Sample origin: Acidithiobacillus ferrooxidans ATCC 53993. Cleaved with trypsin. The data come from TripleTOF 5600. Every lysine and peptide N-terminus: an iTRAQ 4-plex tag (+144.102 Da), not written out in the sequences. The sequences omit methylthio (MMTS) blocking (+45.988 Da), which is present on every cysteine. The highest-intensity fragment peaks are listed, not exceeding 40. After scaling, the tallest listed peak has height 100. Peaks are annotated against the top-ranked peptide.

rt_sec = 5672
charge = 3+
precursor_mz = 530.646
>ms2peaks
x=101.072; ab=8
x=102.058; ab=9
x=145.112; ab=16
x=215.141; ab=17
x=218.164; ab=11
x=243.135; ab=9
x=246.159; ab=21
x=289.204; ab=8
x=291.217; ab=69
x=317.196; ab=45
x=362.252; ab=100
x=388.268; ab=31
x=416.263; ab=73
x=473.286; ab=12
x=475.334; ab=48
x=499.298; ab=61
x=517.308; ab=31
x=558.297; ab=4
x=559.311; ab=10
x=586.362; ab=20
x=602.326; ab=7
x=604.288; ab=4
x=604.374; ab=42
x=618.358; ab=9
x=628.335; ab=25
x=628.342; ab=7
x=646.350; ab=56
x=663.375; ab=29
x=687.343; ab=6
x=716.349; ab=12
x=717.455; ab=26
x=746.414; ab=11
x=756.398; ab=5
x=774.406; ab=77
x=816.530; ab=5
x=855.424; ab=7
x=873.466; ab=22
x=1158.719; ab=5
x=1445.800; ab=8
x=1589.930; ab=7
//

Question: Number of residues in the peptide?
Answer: 12 residues in total.

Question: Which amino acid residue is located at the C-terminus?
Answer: That is lysine (K).

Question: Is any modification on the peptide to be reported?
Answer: No, none.

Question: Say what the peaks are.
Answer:
291.217: y1 +K
362.252: y2 +A
475.334: y3 +I
604.374: y4 +E
717.455: y5 +L
816.530: y6 +V
246.159: b1 +T
317.196: b2 +A
416.263: b3 +V
517.308: b4 +T
646.350: b5 +E
774.406: b6 +Q
873.466: b7 +V
586.362: y4-H2O
499.298: b4-H2O
628.342: b5-H2O
756.398: b6-H2O
218.164: a1
289.204: a2
388.268: a3
618.358: a5
746.414: a6
1589.930: p
243.135: int LE

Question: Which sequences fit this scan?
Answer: TAVTEQVLEIAK 0.99

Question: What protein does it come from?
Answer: Phosphoketolase (DN052_07850, A0A2W1K3I8), residues 364 to 375.

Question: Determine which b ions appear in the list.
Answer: b1, b2, b3, b4, b5, b6 and b7.

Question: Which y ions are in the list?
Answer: y1, y2, y3, y4, y5 and y6.